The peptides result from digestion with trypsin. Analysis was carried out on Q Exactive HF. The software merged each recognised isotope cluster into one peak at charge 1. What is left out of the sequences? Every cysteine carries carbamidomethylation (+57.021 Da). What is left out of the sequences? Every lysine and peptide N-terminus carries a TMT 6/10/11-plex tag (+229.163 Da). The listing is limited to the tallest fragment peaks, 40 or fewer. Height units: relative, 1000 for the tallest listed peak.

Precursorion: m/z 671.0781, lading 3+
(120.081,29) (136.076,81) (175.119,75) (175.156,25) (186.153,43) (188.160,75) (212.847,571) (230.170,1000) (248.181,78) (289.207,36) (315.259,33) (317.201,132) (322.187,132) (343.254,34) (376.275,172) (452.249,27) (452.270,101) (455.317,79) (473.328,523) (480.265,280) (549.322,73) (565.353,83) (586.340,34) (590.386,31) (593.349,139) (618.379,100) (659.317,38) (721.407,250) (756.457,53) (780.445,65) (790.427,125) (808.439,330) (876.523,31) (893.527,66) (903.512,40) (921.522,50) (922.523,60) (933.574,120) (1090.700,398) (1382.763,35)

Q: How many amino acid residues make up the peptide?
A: The peptide has 11 residues.

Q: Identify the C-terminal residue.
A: K (lysine).

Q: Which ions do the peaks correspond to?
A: imm(Y) 136.08, intact tag 230.17, a1 289.21, b1 317.20, y1 376.28, a2 452.27, y2-18 455.32, y2 473.33, b2 480.27, a3 565.35, b3 593.35, int PYK 618.38, b4 721.41, a5 780.45, b5-18 790.43, b5 808.44, a6 893.53, b6-18 903.51, b6 921.52, y5 1090.70

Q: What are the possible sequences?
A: SYLQSLPYKPK
Confidence: high, 99%
Alternative assignments: n/a

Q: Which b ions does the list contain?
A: b1, b2, b3, b4, b5 and b6.

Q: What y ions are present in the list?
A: y1, y2 and y5.

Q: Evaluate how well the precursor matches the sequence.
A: Referenced to the computed m/z of 671.0780, the error is +0.1 ppm.

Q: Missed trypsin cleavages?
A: Count: 0.